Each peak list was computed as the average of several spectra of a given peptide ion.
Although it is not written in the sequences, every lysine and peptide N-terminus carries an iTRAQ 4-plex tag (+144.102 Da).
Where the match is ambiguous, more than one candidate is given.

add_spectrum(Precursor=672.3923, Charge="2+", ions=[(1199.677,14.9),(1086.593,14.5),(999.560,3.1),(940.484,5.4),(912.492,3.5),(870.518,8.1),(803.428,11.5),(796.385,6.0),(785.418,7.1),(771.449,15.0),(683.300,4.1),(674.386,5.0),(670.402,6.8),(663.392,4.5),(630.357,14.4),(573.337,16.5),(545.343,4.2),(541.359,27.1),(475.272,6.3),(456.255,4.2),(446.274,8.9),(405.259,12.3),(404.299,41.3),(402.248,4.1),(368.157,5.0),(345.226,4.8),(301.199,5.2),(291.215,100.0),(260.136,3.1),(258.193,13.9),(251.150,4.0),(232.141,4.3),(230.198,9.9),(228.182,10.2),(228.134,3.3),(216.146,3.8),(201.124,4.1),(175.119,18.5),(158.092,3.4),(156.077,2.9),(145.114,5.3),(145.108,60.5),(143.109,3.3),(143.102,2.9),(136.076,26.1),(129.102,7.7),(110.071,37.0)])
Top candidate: LSEVTEHLK (prob. 99%)
Matched intensity: 72% | Bond coverage: 8 of 8
Peak identities: 110.071 [imm. H] | 145.108 [tag ion] | 201.124 [VT internal] | 230.198 [a1] | 251.150 [HL internal] | 258.193 [b1] | 291.215 [y1] | 345.226 [b2] | 368.157 [TEH internal] | 404.299 [y2] | 446.274 [a3] | 456.255 [b3-H2O] | 541.359 [y3] | 545.343 [a4] | 573.337 [b4] | 663.392 [parent-H2O^2+] | 670.402 [y4] | 674.386 [b5] | 771.449 [y5] | 785.418 [b6-H2O] | 803.428 [b6] | 870.518 [y6] | 912.492 [a7] | 940.484 [b7] | 999.560 [y7] | 1086.593 [y8]

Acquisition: The sample was prepared from Plasmodium falciparum. Fragmentation used: HCD.